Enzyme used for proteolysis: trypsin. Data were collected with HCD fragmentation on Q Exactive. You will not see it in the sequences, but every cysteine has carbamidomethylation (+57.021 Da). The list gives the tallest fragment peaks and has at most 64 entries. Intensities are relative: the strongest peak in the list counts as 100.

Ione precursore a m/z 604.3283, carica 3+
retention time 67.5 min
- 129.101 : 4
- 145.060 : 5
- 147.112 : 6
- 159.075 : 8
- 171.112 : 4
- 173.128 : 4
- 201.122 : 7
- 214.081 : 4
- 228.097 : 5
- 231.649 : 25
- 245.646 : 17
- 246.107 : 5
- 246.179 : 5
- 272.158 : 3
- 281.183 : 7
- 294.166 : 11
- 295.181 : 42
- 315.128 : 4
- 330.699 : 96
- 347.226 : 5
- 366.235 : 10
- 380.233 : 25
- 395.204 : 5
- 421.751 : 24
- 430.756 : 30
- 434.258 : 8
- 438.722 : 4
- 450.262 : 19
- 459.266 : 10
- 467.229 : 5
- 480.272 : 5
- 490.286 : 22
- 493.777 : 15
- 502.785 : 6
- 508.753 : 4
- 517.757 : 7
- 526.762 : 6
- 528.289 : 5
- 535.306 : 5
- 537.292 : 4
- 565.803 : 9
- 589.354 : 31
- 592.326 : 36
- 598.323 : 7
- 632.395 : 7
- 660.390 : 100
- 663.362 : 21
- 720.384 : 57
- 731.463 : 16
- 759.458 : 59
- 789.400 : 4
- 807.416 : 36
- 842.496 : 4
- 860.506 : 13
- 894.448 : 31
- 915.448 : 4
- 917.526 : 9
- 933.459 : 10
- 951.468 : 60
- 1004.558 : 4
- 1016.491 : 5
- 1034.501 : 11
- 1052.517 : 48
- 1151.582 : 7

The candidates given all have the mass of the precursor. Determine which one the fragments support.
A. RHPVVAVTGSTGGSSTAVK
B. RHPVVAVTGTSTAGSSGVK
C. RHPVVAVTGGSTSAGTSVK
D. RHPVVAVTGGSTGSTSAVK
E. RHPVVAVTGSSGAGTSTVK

E, namely RHPVVAVTGSSGAGTSTVK. The counts of b and y ions that match are 24 for A, 20 for B, 21 for C, 21 for D and 29 for E.

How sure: 99%
What each peak is: 129.101 [y1-H2O]; 145.060 [GS internal]; 147.112 [y1]; 159.075 [TG internal]; 171.112 [VA internal]; 173.128 [VT-CO internal]; 201.122 [VT internal]; 228.097 [TGS-H2O internal]; 245.646 [b4++]; 246.107 [TGS internal]; 246.179 [y2]; 272.158 [AVT internal]; 294.166 [b2]; 295.181 [b5++]; 330.699 [b6++]; 347.226 [y3]; 380.233 [b7++]; 395.204 [y9-H2O++]; 421.751 [b8-H2O++]; 430.756 [b8++]; 434.258 [y4]; 438.722 [y10-H2O++]; 450.262 [b9-H2O++]; 459.266 [b9++]; 467.229 [y11-H2O++]; 490.286 [b4]; 493.777 [b10-H2O++]; 502.785 [b10++]; 517.757 [y12-H2O++]; 526.762 [y12++]; 535.306 [y5]; 537.292 [b11-H2O++]; 565.803 [b12-H2O++]; 589.354 [b5]; 592.326 [y6]; 598.323 [prec-H2O+++]; 632.395 [a6]; 660.390 [b6]; 663.362 [y7]; 720.384 [y8]; 731.463 [a7]; 759.458 [b7]; 789.400 [y9-H2O]; 807.416 [y9]; 842.496 [b8-H2O]; 860.506 [b8]; 894.448 [y10]; 917.526 [b9]; 933.459 [y11-H2O]; 951.468 [y11]; 1004.558 [b10]; 1034.501 [y12-H2O]; 1052.517 [y12]; 1151.582 [y13]